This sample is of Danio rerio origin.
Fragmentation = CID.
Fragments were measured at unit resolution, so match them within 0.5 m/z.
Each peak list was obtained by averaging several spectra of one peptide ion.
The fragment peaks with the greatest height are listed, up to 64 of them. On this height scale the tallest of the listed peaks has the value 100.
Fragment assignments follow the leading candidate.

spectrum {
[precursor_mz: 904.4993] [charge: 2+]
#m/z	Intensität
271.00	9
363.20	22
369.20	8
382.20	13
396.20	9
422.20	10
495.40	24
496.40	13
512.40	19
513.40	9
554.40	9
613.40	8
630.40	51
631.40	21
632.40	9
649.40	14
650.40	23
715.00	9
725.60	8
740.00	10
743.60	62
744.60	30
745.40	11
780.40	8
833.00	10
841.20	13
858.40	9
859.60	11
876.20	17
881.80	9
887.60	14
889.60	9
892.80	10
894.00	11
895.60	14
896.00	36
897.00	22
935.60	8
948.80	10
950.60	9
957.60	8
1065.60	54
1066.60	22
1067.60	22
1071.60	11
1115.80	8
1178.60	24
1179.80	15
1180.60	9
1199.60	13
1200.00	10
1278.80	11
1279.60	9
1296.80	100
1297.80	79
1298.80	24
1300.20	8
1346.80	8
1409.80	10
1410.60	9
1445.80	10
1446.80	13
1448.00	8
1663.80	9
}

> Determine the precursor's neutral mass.
In daltons, 1806.984, from (m/z − 1.00728) × 2.

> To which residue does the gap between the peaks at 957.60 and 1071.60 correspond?
The spacing of 114.00 matches asparagine (N), whose residue mass is 114.04.

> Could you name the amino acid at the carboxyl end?
Lysine, written K.

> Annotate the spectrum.
363.20 = y3 +SEK, 630.40 = y6 +PAV, 743.60 = y7 +L, 858.40 = y8 +D, 957.60 = y9 +V, 1071.60 = y10 +N, 1199.60 = y12 +GA, 1296.80 = y13 +P, 1409.80 = y14 +L, 512.40 = b5, 950.60 = b10, 1065.60 = b11 +D, 1178.60 = b12 +L, 1346.80 = b14 +PA, 1445.80 = b15 +V, 613.40 = y6-NH3, 725.60 = y7-H2O, 382.20 = b4-NH3, 495.40 = b5-NH3, 649.40 = b7-NH3, 895.60 = parent-H2O 2+, 513.40 = b5 isotope, 631.40 = y6 isotope, 744.60 = y7 isotope, 1066.60 = b11 isotope, 1297.80 = y13 isotope

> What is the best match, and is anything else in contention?
KGVNLPGANVDLPAVSEK, 99%

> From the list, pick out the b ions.
b5, b10, b11, b12, b14 and b15.

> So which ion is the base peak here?
The ion y13 accounts for m/z 1296.80: the last 13 residues (PGANVDLPAVSEK), charge 1+.